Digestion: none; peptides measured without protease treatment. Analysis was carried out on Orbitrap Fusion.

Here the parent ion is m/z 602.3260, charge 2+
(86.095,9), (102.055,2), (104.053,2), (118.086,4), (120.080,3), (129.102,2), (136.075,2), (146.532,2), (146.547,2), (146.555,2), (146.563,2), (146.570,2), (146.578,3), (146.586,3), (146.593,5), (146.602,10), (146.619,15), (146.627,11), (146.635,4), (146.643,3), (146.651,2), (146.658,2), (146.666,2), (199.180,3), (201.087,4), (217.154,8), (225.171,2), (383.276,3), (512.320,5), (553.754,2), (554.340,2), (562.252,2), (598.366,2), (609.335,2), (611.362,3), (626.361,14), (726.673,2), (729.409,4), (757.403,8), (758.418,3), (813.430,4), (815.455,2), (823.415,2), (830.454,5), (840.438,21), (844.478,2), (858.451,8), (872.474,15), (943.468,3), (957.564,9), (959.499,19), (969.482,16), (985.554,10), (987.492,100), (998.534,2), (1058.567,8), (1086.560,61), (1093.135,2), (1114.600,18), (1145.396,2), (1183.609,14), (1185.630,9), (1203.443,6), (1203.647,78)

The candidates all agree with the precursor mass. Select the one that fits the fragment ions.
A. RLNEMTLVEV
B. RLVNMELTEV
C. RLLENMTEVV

The answer is C, RLLENMTEVV.

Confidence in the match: 99%
Marked peaks:
imm. L/I: 86.095
imm. E: 102.055
imm. M: 104.053
y1: 118.086
y2: 217.154
b3: 383.276
b4: 512.320
a5: 598.366
b5-NH3: 609.335
b5: 626.361
a6: 729.409
b6: 757.403
a7: 830.454
b7-H2O: 840.438
b7: 858.451
a8: 959.499
b8-H2O: 969.482
b8: 987.492
a9: 1058.567
b9: 1086.560
parent: 1203.647